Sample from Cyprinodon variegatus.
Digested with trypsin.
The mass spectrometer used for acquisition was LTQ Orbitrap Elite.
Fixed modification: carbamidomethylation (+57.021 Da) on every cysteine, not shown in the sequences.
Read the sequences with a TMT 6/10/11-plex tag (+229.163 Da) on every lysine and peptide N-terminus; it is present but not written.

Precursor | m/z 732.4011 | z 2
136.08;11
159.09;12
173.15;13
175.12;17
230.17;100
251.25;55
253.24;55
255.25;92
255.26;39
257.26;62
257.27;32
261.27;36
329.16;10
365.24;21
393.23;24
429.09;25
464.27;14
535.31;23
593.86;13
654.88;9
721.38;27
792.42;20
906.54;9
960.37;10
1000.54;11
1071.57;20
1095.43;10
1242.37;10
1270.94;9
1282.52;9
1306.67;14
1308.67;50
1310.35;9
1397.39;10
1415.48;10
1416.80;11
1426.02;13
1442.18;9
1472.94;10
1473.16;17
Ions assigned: 175.12 is y1+ +R, 1000.54 is y9+, 1071.57 is y10+ +A, 393.23 is b1+ +Y, 464.27 is b2+ +A, 535.31 is b3+ +A, 721.38 is b4+ +W, 792.42 is b5+ +A, 365.24 is a1+, 329.16 is int(AAW), 136.08 is Y immonium, 159.09 is W immonium, 230.17 is intact tag
Best hit: YAAWAAAQINR (secure)
Elemental formula: C64[13C]4H103N18[15N]O17 | Theoretical neutral mass: 1462.7884 Da | Precursor error: -0.5 ppm | Explained intensity: 33% | Neutral mass: 1462.788 Da | Residues whose order the peaks leave open: A6-N10